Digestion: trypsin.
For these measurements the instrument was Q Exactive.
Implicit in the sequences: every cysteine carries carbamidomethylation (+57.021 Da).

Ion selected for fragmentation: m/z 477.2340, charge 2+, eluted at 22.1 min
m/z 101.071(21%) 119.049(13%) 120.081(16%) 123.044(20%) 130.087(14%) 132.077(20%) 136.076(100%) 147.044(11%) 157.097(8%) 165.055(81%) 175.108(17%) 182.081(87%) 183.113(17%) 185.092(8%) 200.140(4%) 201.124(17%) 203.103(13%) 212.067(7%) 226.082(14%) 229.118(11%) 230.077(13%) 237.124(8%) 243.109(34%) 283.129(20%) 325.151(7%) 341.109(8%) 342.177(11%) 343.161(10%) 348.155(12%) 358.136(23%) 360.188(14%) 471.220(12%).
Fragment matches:
182.081 → y1
283.129 → y2
229.118 → b2
343.161 → b3
471.220 → b4
325.151 → b3-H2O
201.124 → a2
342.177 → int(NQV)
358.136 → int(DNQ)
101.071 → imm. Q
136.076 → imm. Y
Candidate: LDNQVTTY (99%)
Elemental formula: C41H64N10O16 | Precursor mass error: +3.4 ppm | Intensity explained: 48% | Bond coverage: 5 of 7 | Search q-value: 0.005 | Precursor neutral mass: 952.453 Da | Residues the ladder does not order: L1-D2, V5-T6